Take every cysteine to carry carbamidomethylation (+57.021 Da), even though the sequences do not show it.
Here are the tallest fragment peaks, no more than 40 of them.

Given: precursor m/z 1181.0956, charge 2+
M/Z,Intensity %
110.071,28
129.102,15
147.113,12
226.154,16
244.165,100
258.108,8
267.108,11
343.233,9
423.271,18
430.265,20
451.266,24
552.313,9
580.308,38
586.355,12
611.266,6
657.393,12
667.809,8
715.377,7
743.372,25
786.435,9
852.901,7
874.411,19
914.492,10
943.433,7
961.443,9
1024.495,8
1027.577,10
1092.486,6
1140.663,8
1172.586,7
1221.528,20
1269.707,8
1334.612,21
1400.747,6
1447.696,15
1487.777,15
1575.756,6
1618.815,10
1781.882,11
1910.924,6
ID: LSLHEYMSMELLQEAGVSVPK
Certainty: 99%
Runners-up: none found
Mods: none | Chemical formula: C104H169N25O33S2 | Calculated mass: 2360.1756 Da | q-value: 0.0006 | Protein match: Succinate--CoA ligase [ADP-forming] subunit beta, mitochondrial (SUCLA2, Q9P2R7) | Position in protein: 53-73 | Precursor neutral mass: 2360.177 Da | Termini: one end was not made by the enzyme | Order not shown by the fragments: L1-L3, G16-V17
Annotation: immonium H (110.071), y1-18 (129.102), y1 (147.113), y2-18 (226.154), y2 (244.165), QE internal (258.108), HE internal (267.108), y3 (343.233), a4 (423.271), y4 (430.265), b4 (451.266), a5 (552.313), b5 (580.308), y6 (586.355), b10^2 (611.266), y7 (657.393), b11^2 (667.809), a6 (715.377), b6 (743.372), y8 (786.435), b14^2 (852.901), b7 (874.411), y9 (914.492), b8-18 (943.433), b8 (961.443), y18^2 (1024.495), y10 (1027.577), b9 (1092.486), y11 (1140.663), prec-17^2 (1172.586), b10 (1221.528), y12 (1269.707), b11 (1334.612), y13 (1400.747), b12 (1447.696), y14 (1487.777), b13 (1575.756), y15 (1618.815), y16 (1781.882), y17 (1910.924)

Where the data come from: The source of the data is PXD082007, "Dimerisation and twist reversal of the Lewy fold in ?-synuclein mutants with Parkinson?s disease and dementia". Taxon: Homo sapiens. The sample: material: brain; extract: sarkosyl-insoluble fraction; method: label-free LC-MS/MS, Q Exactive Plus. Cleaved with trypsin. Precursors were fragmented using HCD.